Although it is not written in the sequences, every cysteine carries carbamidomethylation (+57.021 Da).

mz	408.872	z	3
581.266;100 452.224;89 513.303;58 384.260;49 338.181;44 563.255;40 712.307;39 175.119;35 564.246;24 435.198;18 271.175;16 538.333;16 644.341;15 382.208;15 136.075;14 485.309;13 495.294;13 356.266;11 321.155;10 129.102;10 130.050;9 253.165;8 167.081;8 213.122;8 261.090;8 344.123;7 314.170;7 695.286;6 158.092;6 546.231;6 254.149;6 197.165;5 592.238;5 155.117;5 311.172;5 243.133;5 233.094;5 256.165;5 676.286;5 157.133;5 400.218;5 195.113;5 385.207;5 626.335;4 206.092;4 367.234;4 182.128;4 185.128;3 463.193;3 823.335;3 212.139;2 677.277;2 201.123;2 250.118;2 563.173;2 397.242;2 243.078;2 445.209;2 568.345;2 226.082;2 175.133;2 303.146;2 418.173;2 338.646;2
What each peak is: 175.119 y1, 338.181 y2, 452.224 y3, 581.266 y4, 712.307 y5, 271.175 b3, 384.260 b4, 513.303 b5, 644.341 b6, 158.092 y1-NH3, 321.155 y2-NH3, 435.198 y3-NH3, 563.255 y4-H2O, 695.286 y5-NH3, 823.335 y6-H2O, 182.128 b2-H2O, 253.165 b3-H2O, 254.149 b3-NH3, 367.234 b4-NH3, 495.294 b5-H2O, 626.335 b6-H2O, 356.266 a4, 485.309 a5, 157.133 int AL-CO, 185.128 int AL, 233.094 int EM-CO, 243.078 int EM-H2O, 243.133 int LE, 256.165 int AAL, 261.090 int EM, 314.170 int ALE, 385.207 int AALE, 445.209 int ALEM, 136.075 Imm-Y
Leading candidate: KAALEMQ[+0.9840]NYR [secure, 99%]
Monoisotopic mass: 1223.5969 Da | Matched intensity: 79% | Bond coverage: 7 of 9 | Protein: Protein Smaug homolog 2 (SAMD4B, Q5PRF9) | Residues: 537-546 | Taxon: Homo sapiens | Measured neutral mass: 1223.594 Da

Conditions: Sampled organism(s): Homo sapiens. For digestion, trypsin was used. The fragmentation method was HCD.